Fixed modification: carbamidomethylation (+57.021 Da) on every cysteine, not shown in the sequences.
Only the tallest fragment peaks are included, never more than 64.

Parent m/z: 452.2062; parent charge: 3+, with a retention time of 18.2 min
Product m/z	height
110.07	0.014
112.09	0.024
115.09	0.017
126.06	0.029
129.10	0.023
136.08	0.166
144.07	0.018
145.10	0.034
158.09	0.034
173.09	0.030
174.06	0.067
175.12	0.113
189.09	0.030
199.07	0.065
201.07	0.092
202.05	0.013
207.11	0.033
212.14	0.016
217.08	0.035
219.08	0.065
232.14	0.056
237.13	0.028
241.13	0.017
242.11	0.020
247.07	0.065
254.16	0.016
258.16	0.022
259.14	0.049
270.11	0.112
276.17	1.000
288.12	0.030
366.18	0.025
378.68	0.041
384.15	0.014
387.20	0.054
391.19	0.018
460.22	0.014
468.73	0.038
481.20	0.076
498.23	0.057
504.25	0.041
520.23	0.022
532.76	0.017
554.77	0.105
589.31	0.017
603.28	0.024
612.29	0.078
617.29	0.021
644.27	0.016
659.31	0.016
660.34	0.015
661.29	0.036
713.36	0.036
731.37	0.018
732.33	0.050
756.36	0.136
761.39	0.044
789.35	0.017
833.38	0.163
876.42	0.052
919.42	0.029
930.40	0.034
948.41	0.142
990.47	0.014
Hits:
* MDTAYPREDTR [confident, 99%]
Chemical formula: C55H87N17O21S | Theoretical neutral mass: 1353.5983 Da | Intensity explained: 68% | Bonds covered: 9 of 10
Peak annotations: 175.12 y1, 276.17 y2, 391.19 y3, 520.23 y4, 387.20 y6^2, 468.73 y7^2, 504.25 y8^2, 554.77 y9^2, 612.29 y10^2, 247.07 b2, 158.09 y1-17, 258.16 y2-18, 259.14 y2-17, 659.31 y5-17, 756.36 y6-17, 378.68 y6-17^2, 919.42 y7-17, 460.22 y7-17^2, 990.47 y8-17, 603.28 y10-18^2, 219.08 a2, 145.10 internal TA-28, 173.09 internal TA, 189.09 internal DT-28, 199.07 internal DT-18, 217.08 internal DT, 254.16 internal PR, 270.11 internal DTA-18, 288.12 internal DTA, 498.23 internal PRED, 112.09 R-17 immonium, 136.08 Y immonium

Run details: Sample details: run type: standard. Precursor fragmentation: HCD. No biological sample was used; the peptides were synthesised.